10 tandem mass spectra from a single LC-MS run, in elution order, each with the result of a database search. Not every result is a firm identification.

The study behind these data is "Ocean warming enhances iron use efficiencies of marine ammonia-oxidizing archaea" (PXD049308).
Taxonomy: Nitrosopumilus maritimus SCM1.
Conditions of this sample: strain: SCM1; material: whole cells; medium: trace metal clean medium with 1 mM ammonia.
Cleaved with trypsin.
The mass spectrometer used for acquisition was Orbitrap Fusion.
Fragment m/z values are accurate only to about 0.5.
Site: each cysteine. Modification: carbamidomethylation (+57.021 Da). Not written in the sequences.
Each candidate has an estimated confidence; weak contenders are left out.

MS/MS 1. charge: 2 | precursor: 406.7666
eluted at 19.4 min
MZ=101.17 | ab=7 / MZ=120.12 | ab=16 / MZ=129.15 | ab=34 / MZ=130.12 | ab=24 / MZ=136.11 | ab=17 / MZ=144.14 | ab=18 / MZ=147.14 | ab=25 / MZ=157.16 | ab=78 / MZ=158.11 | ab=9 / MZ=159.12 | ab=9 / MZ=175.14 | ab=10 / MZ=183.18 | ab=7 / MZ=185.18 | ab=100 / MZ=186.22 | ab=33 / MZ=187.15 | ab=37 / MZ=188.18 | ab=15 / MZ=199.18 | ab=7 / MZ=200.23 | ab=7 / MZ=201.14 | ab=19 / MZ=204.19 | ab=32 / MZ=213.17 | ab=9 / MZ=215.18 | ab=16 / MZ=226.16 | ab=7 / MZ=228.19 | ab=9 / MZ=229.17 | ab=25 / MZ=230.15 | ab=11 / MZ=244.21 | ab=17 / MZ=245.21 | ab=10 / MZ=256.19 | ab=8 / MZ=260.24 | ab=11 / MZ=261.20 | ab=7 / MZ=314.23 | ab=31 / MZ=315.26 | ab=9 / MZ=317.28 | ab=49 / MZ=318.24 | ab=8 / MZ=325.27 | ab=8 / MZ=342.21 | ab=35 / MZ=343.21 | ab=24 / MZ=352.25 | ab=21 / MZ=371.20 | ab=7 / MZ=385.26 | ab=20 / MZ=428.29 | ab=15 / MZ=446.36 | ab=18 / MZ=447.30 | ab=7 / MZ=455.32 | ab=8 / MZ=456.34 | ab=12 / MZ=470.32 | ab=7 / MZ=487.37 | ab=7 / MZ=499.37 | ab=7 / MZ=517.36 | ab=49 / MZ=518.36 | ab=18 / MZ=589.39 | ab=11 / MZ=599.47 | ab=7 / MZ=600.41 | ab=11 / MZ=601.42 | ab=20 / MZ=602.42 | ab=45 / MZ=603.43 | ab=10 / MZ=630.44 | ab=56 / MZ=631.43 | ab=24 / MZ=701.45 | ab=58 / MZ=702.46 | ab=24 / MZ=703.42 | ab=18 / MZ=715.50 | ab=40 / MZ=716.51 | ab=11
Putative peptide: TLIGLAPK - 90%
Molecular formula: C38H69N9O10 | Intensity explained: 13% | Bonds covered: 4 of 7 | Source protein: Putative [LysW]-aminoadipate semialdehyde/glutamate semialdehyde transaminase (lysJ, A9A1K8) | Position in protein: 82-89
Marked peaks: y1 +K (147.14); y2 +P (244.21); y4 +LA (428.29); b2 +TL (215.18); b4 +IG (385.26); y1-H2O (129.15); y2-H2O (226.16); a2 (187.15); a5 (470.32)

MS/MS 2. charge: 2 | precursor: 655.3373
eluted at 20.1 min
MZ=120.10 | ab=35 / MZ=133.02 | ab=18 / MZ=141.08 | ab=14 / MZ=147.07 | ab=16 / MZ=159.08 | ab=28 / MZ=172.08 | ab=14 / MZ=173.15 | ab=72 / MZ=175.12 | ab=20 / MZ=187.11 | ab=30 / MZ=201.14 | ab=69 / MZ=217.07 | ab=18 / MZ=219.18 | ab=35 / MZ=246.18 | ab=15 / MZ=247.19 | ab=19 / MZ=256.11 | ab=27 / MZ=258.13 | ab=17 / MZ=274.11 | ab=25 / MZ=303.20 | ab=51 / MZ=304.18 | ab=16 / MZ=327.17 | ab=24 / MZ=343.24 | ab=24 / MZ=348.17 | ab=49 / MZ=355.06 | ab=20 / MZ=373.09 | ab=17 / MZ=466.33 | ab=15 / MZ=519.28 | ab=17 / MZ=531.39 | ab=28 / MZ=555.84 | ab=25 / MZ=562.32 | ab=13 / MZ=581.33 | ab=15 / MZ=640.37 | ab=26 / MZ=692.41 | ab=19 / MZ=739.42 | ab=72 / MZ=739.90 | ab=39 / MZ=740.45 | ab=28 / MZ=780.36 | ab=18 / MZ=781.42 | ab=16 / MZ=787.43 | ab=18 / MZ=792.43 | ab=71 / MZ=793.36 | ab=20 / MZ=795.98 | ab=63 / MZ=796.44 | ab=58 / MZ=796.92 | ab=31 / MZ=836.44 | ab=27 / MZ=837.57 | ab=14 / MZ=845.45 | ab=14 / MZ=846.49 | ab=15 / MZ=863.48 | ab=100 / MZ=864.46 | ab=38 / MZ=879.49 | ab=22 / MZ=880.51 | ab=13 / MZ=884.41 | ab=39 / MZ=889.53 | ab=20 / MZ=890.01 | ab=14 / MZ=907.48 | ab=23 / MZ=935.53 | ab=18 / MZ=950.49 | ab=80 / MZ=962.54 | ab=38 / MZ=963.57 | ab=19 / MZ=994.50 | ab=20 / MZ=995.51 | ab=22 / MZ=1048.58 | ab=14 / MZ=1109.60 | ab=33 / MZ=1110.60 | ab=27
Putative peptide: SIFVAGTDTDVGK - 99%
Molecular formula: C57H92N14O21 | Intensity explained: 37% | Bonds covered: 7 of 12 | Source protein: ATP-dependent dethiobiotin synthetase BioD (bioD, A9A5K8) | Position in protein: 3-15
Marked peaks: y1 +K (147.07); y3 +VG (303.20); y5 +TD (519.28); y8 +GTD (792.43); y9 +A (863.48); y10 +V (962.54); y11 +F (1109.60); b2 +SI (201.14); b3 +F (348.17); y2-NH3 (187.11); y9-H2O (845.45); a2 (173.15); imm F (120.10); y8 isotope (793.36); y9 isotope (864.46); y10 isotope (963.57); y11 isotope (1110.60)

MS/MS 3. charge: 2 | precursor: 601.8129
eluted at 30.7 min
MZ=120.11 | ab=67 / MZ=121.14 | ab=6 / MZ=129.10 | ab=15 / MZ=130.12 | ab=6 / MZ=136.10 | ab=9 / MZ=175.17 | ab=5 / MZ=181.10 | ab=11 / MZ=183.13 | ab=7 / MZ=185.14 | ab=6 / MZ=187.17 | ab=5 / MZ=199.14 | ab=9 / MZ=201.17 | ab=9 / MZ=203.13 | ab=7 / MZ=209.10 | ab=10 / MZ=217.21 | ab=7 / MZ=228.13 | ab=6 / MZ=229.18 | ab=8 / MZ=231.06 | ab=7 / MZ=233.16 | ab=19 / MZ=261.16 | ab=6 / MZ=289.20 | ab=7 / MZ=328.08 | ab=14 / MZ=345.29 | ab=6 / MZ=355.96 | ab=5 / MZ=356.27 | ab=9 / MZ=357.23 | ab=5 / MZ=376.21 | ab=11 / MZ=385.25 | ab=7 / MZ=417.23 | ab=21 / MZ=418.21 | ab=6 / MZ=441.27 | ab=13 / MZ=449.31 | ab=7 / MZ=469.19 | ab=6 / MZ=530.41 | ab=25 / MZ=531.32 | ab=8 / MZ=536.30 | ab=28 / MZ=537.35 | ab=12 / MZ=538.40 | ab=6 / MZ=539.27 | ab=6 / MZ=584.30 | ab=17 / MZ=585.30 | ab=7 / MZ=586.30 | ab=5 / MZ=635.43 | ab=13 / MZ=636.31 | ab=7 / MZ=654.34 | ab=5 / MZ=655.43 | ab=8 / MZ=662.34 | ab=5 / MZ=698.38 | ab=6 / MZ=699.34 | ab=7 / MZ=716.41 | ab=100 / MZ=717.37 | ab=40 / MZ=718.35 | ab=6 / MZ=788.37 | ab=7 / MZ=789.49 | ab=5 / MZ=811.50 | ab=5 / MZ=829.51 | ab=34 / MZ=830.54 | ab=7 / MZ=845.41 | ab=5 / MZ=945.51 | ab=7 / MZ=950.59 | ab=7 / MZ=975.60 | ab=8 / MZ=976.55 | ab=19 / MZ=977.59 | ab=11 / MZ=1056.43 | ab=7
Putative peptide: EPFLDALQNR - 99%
Molecular formula: C53H83N15O17 | Intensity explained: 55% | Bonds covered: 7 of 9 | Source protein: methionine synthase (Nmar_1268, A9A1I5) | Position in protein: 5-14
Marked peaks: y1 +R (175.17); y2 +N (289.20); y3 +Q (417.23); y4 +L (530.41); y6 +DA (716.41); y7 +L (829.51); y8 +F (976.55); y6-H2O (698.38); y6-NH3 (699.34); y7-H2O (811.50); b2-H2O (209.10); b3-H2O (356.27); b4-H2O (469.19); b6-H2O (655.43); a2 (199.14); b5-H2O or y5-NH3 (584.30); imm F (120.11); y3 isotope (418.21); y4 isotope (531.32); y6 isotope (717.37); y7 isotope (830.54); y8 isotope (977.59)

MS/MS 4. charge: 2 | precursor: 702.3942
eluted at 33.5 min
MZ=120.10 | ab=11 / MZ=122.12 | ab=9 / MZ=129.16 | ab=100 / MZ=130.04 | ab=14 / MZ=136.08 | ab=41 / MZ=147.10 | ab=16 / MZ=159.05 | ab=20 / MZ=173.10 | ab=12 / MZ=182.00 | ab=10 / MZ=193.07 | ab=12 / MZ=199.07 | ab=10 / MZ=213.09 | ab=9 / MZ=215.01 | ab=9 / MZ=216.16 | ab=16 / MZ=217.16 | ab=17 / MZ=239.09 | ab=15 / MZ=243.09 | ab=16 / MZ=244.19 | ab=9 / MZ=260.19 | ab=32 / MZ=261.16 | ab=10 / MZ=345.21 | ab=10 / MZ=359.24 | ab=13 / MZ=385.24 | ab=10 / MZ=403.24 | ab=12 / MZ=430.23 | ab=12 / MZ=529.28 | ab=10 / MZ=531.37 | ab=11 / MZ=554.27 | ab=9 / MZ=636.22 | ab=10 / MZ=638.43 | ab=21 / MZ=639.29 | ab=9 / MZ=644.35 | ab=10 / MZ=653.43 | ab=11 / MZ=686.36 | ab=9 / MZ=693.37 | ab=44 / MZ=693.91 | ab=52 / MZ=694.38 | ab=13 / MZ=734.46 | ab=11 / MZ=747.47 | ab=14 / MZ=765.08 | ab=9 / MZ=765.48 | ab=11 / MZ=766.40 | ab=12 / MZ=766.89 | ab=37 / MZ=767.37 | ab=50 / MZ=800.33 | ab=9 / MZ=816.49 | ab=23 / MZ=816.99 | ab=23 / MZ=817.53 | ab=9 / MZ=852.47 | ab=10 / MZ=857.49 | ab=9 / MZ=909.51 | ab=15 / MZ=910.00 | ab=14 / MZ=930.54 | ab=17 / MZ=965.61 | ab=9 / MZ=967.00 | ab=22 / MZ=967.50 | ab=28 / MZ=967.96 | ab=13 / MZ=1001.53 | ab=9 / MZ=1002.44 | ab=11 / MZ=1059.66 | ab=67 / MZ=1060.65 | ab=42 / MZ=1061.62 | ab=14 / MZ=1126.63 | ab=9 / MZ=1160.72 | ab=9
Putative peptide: ESKPDIVFLDIK - 98%
Molecular formula: C65H106N14O20 | Intensity explained: 35% | Bonds covered: 5 of 11 | Source protein: Response regulator receiver protein (Nmar_1248, A9A1G5) | Position in protein: 24-35
Marked peaks: y1 +K (147.10); y2 +I (260.19); y6 (734.46); y9 +PDI (1059.66); b2 +ES (217.16); b3 +K (345.21); y1-H2O (129.16); y2-NH3 (243.09); b2-H2O (199.07); b6-NH3 (653.43); b10-H2O (1126.63); a5 (529.28); prec-H2O++ (693.37); imm F (120.10); y9 isotope (1060.65)

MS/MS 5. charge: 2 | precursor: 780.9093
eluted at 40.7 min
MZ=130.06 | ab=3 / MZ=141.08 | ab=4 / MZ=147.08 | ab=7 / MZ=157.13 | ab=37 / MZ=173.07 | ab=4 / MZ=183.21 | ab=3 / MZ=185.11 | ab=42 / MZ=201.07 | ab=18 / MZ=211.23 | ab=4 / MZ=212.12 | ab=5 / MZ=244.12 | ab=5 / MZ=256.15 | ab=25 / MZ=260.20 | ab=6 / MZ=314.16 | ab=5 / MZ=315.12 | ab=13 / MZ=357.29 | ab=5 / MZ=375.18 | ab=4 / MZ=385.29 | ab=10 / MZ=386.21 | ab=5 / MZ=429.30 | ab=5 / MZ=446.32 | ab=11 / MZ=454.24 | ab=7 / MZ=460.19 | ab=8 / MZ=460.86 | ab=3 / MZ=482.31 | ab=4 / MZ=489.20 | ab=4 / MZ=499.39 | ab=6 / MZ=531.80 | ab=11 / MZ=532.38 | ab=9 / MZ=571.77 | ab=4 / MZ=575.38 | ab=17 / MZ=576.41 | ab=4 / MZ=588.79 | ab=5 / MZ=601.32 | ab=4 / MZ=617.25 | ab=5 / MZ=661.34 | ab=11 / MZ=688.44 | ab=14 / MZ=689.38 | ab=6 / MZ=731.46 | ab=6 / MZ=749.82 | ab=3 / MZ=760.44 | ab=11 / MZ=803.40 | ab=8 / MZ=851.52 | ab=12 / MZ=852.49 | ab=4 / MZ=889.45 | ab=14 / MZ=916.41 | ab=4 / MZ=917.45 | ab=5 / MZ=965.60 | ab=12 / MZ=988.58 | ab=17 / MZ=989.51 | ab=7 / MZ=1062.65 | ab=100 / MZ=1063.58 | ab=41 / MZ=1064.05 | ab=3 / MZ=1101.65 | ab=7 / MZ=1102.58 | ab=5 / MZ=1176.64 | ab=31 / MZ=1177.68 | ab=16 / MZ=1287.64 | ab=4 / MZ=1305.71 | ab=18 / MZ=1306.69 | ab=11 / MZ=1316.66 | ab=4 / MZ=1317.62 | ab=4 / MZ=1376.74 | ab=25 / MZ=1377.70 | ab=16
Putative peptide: ALAENPNYLEWLK - 99%
Molecular formula: C73H109N17O21 | Intensity explained: 69% | Bonds covered: 11 of 12 | Source protein: Band 7 protein (Nmar_0825, A9A5L0) | Position in protein: 249-261
Marked peaks: y1 +K (147.08); y2 +L (260.20); y3 +W (446.32); y4 +E (575.38); y5 +L (688.44); y6 +Y (851.52); y7 +N (965.60); y8 +P (1062.65); y8++ (531.80); y9 +N (1176.64); y9++ (588.79); y10 +E (1305.71); y11 +A (1376.74); b2 +AL (185.11); b3 +A (256.15); b4 +E (385.29); b5 +N (499.39); y1-NH3 (130.06); y3-NH3 (429.30); y10-H2O (1287.64); b5-NH3 (482.31); a2 (157.13); a4 (357.29); y4 isotope (576.41); y5 isotope (689.38); y6 isotope (852.49); y8 isotope (1063.58); y9 isotope (1177.68); y10 isotope (1306.69); y11 isotope (1377.70)

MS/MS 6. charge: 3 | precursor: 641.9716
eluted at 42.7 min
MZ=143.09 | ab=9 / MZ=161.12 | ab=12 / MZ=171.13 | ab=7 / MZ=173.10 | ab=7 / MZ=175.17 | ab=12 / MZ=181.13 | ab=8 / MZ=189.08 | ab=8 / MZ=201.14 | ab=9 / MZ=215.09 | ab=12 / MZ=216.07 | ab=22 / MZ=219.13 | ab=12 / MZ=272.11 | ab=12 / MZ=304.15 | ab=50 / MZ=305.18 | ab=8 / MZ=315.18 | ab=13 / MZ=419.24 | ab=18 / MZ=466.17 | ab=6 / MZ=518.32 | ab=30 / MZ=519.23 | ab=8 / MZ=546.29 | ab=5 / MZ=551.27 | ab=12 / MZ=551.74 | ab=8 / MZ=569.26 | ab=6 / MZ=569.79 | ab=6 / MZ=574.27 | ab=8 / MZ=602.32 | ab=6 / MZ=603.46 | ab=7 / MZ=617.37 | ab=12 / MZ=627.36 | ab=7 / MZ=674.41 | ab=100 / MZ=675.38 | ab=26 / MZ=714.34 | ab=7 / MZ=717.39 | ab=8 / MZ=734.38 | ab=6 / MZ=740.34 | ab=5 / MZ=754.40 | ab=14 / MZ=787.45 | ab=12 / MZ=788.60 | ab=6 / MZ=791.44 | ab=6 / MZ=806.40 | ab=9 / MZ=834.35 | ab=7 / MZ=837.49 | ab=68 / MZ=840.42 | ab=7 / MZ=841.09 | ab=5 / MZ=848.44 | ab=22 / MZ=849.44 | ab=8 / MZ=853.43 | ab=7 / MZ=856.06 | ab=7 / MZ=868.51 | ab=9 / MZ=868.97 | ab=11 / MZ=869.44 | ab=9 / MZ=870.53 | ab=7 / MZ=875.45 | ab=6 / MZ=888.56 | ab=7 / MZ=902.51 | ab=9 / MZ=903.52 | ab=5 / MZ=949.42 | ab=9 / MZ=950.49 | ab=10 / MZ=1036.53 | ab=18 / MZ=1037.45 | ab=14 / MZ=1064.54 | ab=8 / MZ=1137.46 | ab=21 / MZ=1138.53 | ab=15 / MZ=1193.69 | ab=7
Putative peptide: STTMGHFLM(ox)DLGVVDER - 80% / STTM(ox)GHFLMDLGVVDER - 15%
Source protein: Elongation factor 1-alpha (tuf, A9A3J8) | Position in protein: 20-36
Marked peaks (best match): y1 +R (175.17); y2 +E (304.15); y3 +D (419.24); y4 +V (518.32); y5 +V (617.37); y6 +G (674.41); y7 +L (787.45); y8 +D (902.51); y15++ (868.51); b2 +ST (189.08); b10 (1137.46); b10++ (569.26); b2-H2O (171.13); b3-H2O (272.11); a2 (161.12); a7 (734.38); y4 isotope (519.23); y6 isotope (675.38); y7 isotope (788.60); y8 isotope (903.52); b10 isotope (1138.53)

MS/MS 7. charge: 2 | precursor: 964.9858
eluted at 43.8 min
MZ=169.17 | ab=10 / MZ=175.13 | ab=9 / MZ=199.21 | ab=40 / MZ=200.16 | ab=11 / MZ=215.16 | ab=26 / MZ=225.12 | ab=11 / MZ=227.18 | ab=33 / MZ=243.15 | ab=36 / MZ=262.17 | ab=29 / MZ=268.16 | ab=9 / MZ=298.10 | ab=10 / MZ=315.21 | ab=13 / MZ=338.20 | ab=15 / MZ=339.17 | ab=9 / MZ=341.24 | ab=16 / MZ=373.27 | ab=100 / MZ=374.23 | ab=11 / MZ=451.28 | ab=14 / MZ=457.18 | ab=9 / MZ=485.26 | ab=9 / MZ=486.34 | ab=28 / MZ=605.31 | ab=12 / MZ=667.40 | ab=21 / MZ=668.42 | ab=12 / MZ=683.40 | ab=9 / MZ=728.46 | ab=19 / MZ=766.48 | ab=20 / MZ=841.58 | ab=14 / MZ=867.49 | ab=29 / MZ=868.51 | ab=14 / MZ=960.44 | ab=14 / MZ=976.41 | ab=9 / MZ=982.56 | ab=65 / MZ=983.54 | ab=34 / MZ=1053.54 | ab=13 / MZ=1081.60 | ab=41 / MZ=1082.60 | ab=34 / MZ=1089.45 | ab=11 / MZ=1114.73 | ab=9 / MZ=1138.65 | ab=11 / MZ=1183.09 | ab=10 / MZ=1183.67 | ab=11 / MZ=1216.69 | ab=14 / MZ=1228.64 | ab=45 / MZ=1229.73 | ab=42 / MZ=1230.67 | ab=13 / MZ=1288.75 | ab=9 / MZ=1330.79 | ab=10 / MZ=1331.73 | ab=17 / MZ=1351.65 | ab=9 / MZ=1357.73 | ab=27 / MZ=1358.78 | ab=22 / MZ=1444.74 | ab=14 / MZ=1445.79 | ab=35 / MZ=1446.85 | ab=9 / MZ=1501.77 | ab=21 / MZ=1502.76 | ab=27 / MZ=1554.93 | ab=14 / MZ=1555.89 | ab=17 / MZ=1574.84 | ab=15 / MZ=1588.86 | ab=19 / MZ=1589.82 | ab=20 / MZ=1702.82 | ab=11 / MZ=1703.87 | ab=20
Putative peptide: LINSGSEFVDTVTDLYR - 99%
Molecular formula: C85H133N21O30 | Intensity explained: 50% | Bonds covered: 14 of 16 | Source protein: OBG-type G domain-containing protein (Nmar_0980, A9A3E4) | Position in protein: 160-176
Marked peaks: y1 +R (175.13); y2 +Y (338.20); y3 +L (451.28); y5 +TD (667.40); y6 +V (766.48); y7 +T (867.49); y8 +D (982.56); y9 +V (1081.60); y10 +F (1228.64); y11 +E (1357.73); y12 +S (1444.74); y13 +G (1501.77); y14 +S (1588.86); y15 +N (1702.82); b2 +LI (227.18); b3 +N (341.24); b5 +SG (485.26); b7-H2O (683.40); b15-NH3 (1574.84); a2 (199.21); y5 isotope (668.42); y7 isotope (868.51); y8 isotope (983.54); y9 isotope (1082.60); y10 isotope (1229.73); y11 isotope (1358.78); y14 isotope (1589.82)

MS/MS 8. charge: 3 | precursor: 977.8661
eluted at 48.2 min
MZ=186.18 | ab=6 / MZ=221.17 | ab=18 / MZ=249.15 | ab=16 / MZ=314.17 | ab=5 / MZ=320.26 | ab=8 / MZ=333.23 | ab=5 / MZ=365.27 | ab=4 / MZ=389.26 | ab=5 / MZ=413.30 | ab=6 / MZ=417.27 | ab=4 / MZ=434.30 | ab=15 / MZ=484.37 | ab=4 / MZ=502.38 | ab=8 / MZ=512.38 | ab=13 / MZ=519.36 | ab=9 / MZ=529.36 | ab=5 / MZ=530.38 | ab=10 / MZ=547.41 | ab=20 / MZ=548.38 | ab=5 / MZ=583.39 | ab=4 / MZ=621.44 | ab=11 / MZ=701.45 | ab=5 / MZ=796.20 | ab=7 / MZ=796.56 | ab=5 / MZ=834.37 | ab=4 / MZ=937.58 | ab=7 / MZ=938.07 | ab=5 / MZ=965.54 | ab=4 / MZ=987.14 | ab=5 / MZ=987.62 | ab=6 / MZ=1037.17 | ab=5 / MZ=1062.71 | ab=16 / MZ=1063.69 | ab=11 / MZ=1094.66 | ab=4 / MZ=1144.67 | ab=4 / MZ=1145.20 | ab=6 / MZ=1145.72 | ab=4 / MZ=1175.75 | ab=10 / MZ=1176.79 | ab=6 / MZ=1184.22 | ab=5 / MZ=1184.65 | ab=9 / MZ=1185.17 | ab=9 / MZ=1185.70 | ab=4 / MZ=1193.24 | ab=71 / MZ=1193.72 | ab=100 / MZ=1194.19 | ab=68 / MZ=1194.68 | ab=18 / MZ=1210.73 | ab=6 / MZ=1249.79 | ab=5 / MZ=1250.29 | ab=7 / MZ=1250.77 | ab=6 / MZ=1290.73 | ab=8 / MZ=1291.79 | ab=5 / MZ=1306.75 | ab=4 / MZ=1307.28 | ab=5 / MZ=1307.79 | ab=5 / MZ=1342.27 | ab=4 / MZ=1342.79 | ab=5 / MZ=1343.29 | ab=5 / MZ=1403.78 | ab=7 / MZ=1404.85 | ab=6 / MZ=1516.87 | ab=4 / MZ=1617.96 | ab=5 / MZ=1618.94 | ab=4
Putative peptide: TFANLPTDVVANATLLDLPSKEPTYLK - 99%
Molecular formula: C134H215N31O42 | Intensity explained: 47% | Bonds covered: 15 of 26 | Source protein: Phosphoribosylformylglycinamidine synthase subunit PurL (purL, A9A5G5) | Position in protein: 342-368
Marked peaks: y5 (621.44); y8 +SKE (965.54); y9 +P (1062.71); y10 +L (1175.75); y11 +D (1290.73); y12 +L (1403.78); y13 +L (1516.87); y14 +T (1617.96); y17++ +ANA (937.58); y18++ +V (987.14); y21++ +TDV (1144.67); y22++ +P (1193.24); y23++ +L (1249.79); y24++ +N (1306.75); y25++ +A (1342.27); b2 +TF (249.15); b3 +A (320.26); b4 +N (434.30); b5 +L (547.41); y22-H2O++ (1184.22); b4-NH3 (417.27); b5-H2O (529.36); b5-NH3 (530.38); a2 (221.17); a5 (519.36); b5 isotope (548.38); y9 isotope (1063.69); y10 isotope (1176.79); y11 isotope (1291.79); y12 isotope (1404.85); y14 isotope (1618.94)

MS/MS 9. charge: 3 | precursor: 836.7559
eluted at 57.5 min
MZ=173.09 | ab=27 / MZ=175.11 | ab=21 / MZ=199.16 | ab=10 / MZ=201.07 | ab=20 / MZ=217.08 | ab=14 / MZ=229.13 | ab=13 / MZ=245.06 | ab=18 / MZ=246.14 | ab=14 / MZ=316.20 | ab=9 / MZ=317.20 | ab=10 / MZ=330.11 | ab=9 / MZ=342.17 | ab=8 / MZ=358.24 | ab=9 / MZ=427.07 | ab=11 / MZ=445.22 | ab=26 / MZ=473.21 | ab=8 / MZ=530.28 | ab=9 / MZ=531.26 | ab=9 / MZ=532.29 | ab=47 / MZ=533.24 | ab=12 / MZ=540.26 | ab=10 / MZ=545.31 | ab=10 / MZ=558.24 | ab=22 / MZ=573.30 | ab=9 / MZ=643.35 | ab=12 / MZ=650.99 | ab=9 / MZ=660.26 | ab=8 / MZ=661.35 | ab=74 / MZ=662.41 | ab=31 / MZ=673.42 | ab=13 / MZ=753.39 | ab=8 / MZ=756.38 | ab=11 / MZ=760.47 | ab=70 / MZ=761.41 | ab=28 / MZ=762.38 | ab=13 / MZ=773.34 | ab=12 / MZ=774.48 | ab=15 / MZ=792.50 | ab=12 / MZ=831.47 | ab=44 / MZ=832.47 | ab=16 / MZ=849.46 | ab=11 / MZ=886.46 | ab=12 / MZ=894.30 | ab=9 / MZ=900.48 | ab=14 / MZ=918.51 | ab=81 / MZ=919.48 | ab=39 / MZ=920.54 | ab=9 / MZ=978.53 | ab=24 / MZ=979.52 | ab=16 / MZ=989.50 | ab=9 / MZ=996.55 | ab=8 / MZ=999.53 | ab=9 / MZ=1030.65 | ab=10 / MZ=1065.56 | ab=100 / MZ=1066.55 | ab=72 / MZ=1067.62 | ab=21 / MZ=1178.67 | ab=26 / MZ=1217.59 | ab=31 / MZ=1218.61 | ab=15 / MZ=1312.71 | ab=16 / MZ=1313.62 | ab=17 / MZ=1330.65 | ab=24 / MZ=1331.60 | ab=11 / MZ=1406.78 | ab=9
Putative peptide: SIDELDTSQLDLIFSAVESQAAR - 99%
Molecular formula: C107H174N28O41 | Intensity explained: 74% | Bonds covered: 18 of 22 | Source protein: aspartate-semialdehyde dehydrogenase (Nmar_1586, A9A604) | Position in protein: 75-97
Marked peaks: y1 +R (175.11); y2 +A (246.14); y3 +A (317.20); y5 +SQ (532.29); y6 +E (661.35); y7 +V (760.47); y8 +A (831.47); y9 +S (918.51); y10 +F (1065.56); y11 +I (1178.67); y13 +DL (1406.78); b2 +SI (201.07); b3 +D (316.20); b5 +EL (558.24); b6 +D (673.42); b7 +T (774.48); b9 +SQ (989.50); b11 +LD (1217.59); b12 +L (1330.65); y2-NH3 (229.13); y6-H2O (643.35); y9-H2O (900.48); b5-H2O (540.26); b7-H2O (756.38); a2 (173.09); a5 (530.28); b4 or y4 (445.22); y5 isotope (533.24); y6 isotope (662.41); y7 isotope (761.41); y8 isotope (832.47); y9 isotope (919.48); y10 isotope (1066.55); b11 isotope (1218.61); b12 isotope (1331.60)

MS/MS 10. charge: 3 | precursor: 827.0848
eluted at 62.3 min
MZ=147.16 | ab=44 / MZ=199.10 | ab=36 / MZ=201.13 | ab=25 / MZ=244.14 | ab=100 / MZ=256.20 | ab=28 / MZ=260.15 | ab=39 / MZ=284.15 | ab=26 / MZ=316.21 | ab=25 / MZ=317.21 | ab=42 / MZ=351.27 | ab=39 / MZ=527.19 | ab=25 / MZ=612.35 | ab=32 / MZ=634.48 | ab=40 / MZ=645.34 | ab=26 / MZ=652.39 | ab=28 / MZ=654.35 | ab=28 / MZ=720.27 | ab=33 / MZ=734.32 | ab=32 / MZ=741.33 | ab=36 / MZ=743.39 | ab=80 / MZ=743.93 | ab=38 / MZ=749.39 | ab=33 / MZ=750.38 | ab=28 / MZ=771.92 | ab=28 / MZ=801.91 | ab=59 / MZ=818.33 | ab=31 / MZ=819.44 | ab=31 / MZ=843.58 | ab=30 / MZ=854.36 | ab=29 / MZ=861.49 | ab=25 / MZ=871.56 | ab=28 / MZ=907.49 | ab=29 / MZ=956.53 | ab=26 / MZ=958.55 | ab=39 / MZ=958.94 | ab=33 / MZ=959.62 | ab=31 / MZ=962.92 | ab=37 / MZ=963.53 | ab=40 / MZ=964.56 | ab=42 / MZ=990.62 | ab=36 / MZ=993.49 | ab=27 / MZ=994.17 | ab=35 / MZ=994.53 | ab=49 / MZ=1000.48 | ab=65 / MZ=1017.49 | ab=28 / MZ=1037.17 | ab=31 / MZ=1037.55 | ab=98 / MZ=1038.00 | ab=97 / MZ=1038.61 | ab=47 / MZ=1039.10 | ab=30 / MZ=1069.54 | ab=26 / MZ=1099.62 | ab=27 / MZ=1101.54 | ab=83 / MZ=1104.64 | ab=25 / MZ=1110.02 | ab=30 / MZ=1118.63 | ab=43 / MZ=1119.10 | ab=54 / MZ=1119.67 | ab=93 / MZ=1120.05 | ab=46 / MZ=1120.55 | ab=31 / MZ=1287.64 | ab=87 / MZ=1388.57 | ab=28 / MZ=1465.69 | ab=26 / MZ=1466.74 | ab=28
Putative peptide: SGVYSAVLTHGTEDVDVDFAVGLK - 90%
Molecular formula: C110H171N27O38 | Intensity explained: 18% | Bonds covered: 9 of 23 | Source protein: Uncharacterized protein (Nmar_1328, A9A2I5) | Position in protein: 268-291
Marked peaks: y1 +K (147.16); y2 +L (260.15); y3 +G (317.21); y6 +FAV (634.48); y7 +D (749.39); y9 +DV (963.53); y19++ (993.49); y20++ +S (1037.17); y21++ +Y (1118.63); b3 +SGV (244.14); b9-NH3 (861.49)